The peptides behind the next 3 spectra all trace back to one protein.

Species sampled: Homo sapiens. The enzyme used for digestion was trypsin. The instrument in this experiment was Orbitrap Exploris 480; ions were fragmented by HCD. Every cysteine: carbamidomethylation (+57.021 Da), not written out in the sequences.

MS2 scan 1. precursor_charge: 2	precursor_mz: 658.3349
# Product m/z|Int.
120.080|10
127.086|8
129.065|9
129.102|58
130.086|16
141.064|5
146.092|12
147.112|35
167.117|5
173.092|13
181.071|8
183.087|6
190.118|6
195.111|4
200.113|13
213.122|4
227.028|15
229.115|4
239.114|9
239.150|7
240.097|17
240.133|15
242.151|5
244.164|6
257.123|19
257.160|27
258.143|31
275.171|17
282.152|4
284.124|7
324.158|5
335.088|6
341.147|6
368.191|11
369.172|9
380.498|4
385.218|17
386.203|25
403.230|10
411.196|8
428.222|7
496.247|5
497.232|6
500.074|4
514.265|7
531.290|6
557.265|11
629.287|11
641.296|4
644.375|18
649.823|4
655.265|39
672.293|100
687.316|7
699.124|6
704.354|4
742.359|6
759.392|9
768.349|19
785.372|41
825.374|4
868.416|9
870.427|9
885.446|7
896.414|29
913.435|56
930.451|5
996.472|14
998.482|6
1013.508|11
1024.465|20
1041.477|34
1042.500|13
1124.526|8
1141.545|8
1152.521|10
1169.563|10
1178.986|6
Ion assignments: 672.293 [b5]; 129.102 [y1-H2O]; 913.435 [b7]; 785.372 [b6]; 655.265 [b5-NH3]; 147.112 [y1]; 1041.477 [b8]; 258.143 [y2-NH3]; 896.414 [b7-NH3]; 257.160 [y2-H2O]; 386.203 [y3-NH3]; 1024.465 [b8-NH3]; 257.123 [internal QQ]; 768.349 [b6-NH3]; 644.375 [y5]; 385.218 [y3-H2O]; 275.171 [y2]; 130.086 [y1-NH3]; 200.113 [b1]; 557.265 [b4]; 1169.563 [b9]; 403.230 [y3]; 1152.521 [b9-NH3]; 870.427 [y7-H2O]; 759.392 [y6]; 411.196 [b3-NH3]; 428.222 [b3]; 885.446 [a7]; 514.265 [y4-NH3]; 531.290 [y4]; 742.359 [y6-NH3]; 242.151 [internal IQ]; 282.152 [b2-NH3]; 649.823 [precursor-NH3++]
Possible sequences: {"(carb)-RVEEDIQQQK": 0.90}

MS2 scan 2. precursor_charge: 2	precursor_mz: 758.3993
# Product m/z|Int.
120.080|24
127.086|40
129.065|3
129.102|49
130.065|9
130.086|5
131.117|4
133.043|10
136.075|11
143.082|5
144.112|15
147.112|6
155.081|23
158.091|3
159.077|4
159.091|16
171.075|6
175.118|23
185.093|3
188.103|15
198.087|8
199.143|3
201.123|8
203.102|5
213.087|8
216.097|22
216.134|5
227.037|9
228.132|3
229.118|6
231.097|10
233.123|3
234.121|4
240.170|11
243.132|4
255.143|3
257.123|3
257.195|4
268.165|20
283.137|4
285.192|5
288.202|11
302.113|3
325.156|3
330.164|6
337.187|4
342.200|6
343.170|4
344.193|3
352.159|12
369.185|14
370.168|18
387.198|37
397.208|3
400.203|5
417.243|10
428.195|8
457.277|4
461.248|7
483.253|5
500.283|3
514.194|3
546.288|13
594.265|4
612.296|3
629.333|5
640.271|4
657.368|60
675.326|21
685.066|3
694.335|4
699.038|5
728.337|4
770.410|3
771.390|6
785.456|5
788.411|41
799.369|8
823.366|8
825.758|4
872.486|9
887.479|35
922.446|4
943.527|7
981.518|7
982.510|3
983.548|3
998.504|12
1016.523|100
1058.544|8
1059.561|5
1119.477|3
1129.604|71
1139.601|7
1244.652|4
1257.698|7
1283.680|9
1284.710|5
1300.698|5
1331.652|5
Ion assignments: 1016.523 [y8]; 1129.604 [y9]; 788.411 [y6]; 387.198 [b3]; 887.479 [y7]; 175.118 [y1]; 216.097 [b2]; 675.326 [y5]; 370.168 [b3-NH3]; 188.103 [a2]; 369.185 [b3-H2O]; 546.288 [y4]; 998.504 [y8-H2O]; 288.202 [y2]; 417.243 [y3]; 1283.680 [y10-NH3]; 198.087 [b2-H2O]; 201.123 [internal EV-CO]; 229.118 [internal EV]; 771.390 [y6-NH3]; 342.200 [internal IEV]; 1300.698 [y10]; 483.253 [b4-NH3]; 285.192 [internal K(carb)I]; 243.132 [internal IE]; 257.195 [internal K(carb)I-CO]; 612.296 [b5-NH3]; 500.283 [b4]; 158.091 [y1-NH3]
Possible sequences: {"NTK(carb)IEVLEEELR": 0.90}

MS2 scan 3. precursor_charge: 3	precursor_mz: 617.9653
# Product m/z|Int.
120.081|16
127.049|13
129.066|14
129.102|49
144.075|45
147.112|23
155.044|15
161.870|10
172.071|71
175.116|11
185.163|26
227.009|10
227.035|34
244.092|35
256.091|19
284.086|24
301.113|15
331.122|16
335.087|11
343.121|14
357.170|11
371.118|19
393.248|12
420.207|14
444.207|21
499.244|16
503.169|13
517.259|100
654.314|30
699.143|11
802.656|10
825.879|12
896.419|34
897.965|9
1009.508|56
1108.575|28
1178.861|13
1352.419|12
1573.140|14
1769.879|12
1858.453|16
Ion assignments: 517.259 [y5]; 172.071 [b1]; 1009.508 [y9]; 129.102 [y1-H2O]; 144.075 [a1]; 244.092 [internal DQ]; 896.419 [y8]; 654.314 [y6]; 1108.575 [y10]; 284.086 [b2-NH3]; 147.112 [y1]; 444.207 [internal SDQL]; 371.118 [b3-NH3]; 331.122 [internal SDQ]; 499.244 [y5-H2O]; 301.113 [b2]; 420.207 [y4]; 503.169 [b4]
Possible sequences: {"(carb)-QESDQLVLNQHPASDK": 0.85}

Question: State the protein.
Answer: Desmoplakin (DSP, P15924).